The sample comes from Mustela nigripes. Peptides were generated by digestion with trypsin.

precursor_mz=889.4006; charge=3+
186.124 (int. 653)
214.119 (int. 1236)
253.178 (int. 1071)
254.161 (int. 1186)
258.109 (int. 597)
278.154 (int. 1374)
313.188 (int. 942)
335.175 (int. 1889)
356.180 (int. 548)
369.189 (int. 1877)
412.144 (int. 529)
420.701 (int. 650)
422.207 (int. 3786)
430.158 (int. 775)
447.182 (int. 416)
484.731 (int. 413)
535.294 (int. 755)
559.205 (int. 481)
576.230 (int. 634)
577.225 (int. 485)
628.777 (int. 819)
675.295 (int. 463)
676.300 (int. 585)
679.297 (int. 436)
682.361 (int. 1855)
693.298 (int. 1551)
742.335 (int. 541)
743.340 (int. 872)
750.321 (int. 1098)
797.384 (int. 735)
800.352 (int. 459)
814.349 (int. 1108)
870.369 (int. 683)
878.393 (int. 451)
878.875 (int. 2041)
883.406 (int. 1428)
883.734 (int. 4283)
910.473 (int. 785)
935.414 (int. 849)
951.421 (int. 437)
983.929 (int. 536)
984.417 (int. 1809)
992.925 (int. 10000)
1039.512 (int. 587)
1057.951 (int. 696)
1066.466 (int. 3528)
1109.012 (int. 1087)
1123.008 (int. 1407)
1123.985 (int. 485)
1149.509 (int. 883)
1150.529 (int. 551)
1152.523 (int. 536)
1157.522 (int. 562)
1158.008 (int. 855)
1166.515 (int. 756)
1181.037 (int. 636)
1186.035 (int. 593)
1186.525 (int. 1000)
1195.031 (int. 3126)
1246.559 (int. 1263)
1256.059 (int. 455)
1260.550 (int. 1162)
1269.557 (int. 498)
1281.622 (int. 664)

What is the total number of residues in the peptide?
Residue count: 22.

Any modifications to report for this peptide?
Yes. What should be reported: carbamidomethylation on C9.

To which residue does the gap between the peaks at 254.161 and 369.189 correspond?
The distance between the peaks is 115.028, which fits the residue mass of aspartate (D), 115.027.

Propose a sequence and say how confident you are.
1) RPDRGEEQC(cam)QENQELDFISGMK: very strong

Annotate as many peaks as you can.
254.161 = b2, 258.109 = int(EQ), 278.154 = y2, 335.175 = y3, 356.180 = b6²⁺, 369.189 = b3, 420.701 = b7²⁺, 422.207 = y4, 484.731 = b8²⁺, 535.294 = y5, 628.777 = b10²⁺, 682.361 = y6, 693.298 = b11²⁺, 750.321 = b12²⁺, 797.384 = y7, 814.349 = b13²⁺, 878.875 = b14²⁺, 883.406 = parent-H2O³⁺, 883.734 = parent-NH3³⁺, 910.473 = y8, 935.414 = b15²⁺, 951.421 = b8-NH3, 983.929 = b16-H2O²⁺, 984.417 = b16-NH3²⁺, 992.925 = b16²⁺, 1039.512 = y9, 1057.951 = b17-NH3²⁺, 1066.466 = b17²⁺, 1123.008 = b18²⁺, 1149.509 = y19²⁺, 1157.522 = b19-H2O²⁺, 1158.008 = b19-NH3²⁺, 1166.515 = b19²⁺, 1186.035 = b20-H2O²⁺, 1186.525 = b20-NH3²⁺, 1195.031 = b20²⁺, 1246.559 = y21-H2O²⁺, 1260.550 = b21²⁺, 1281.622 = y11